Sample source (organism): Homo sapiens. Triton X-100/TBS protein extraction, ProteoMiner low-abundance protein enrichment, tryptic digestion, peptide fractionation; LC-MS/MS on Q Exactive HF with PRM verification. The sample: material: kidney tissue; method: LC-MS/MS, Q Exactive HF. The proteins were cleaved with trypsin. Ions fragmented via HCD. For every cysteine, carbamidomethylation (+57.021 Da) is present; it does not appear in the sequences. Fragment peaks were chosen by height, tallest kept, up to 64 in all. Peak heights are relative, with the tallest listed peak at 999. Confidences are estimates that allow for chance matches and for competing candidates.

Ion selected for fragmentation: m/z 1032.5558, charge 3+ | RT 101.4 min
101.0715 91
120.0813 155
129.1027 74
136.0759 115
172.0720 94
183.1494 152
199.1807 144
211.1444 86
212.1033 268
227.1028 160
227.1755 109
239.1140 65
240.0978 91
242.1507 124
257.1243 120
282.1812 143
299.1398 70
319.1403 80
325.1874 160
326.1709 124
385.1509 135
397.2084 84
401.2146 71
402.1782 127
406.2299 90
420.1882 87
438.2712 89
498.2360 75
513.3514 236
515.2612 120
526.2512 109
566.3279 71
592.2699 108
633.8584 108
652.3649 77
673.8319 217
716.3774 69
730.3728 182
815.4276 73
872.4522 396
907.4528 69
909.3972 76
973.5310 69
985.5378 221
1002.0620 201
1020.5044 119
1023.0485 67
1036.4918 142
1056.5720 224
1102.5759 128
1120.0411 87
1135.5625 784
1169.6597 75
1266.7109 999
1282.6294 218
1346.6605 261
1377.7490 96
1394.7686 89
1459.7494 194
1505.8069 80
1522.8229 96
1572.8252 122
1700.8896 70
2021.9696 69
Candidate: LLSTEPHEEVPNILQQPLALGYFVSTAK selected as M+1
Match confidence: highly likely
Formula: C142H224N34O43 | Monoisotopic mass: 3093.6387 Da | Share of listed intensity explained: 73% | Cleavages seen: 16 of 27 | From protein: Mediator of RNA polymerase II transcription subunit 13 (MED13, Q9UHV7) | Protein's organism: Homo sapiens
Annotation:
101.0715 91 imm. Q
120.0813 155 imm. F
129.1027 74 y1-H2O
136.0759 115 imm. Y
172.0720 94 unassigned
183.1494 152 PL-CO internal
199.1807 144 a2
211.1444 86 PL internal
212.1033 268 PN internal
227.1028 160 EP internal
227.1755 109 b2
239.1140 65 unassigned
240.0978 91 unassigned
242.1507 124 LQ internal
257.1243 120 QQ internal
282.1812 143 PLA internal
299.1398 70 unassigned
319.1403 80 unassigned
325.1874 160 PNI internal
326.1709 124 EVP internal
385.1509 135 unassigned
397.2084 84 unassigned
401.2146 71 unassigned
402.1782 127 unassigned
406.2299 90 y4
420.1882 87 unassigned
438.2712 89 PNIL internal
498.2360 75 unassigned
513.3514 236 unassigned
515.2612 120 unassigned
526.2512 109 unassigned
566.3279 71 PNILQ internal
592.2699 108 PHEEV internal
633.8584 108 y12++
652.3649 77 y6
673.8319 217 b12++
716.3774 69 unassigned
730.3728 182 b13++
815.4276 73 y7
872.4522 396 y8
907.4528 69 b8
909.3972 76 unassigned
973.5310 69 unassigned
985.5378 221 y9
1002.0620 201 unassigned
1020.5044 119 unassigned
1023.0485 67 unassigned
1036.4918 142 b9
1056.5720 224 y10
1102.5759 128 unassigned
1120.0411 87 unassigned
1135.5625 784 b10
1169.6597 75 y11
1266.7109 999 y12
1282.6294 218 unassigned
1346.6605 261 b12
1377.7490 96 y13-NH3
1394.7686 89 y13
1459.7494 194 b13
1505.8069 80 y14-NH3
1522.8229 96 y14
1572.8252 122 b14
1700.8896 70 b15
2021.9696 69 unassigned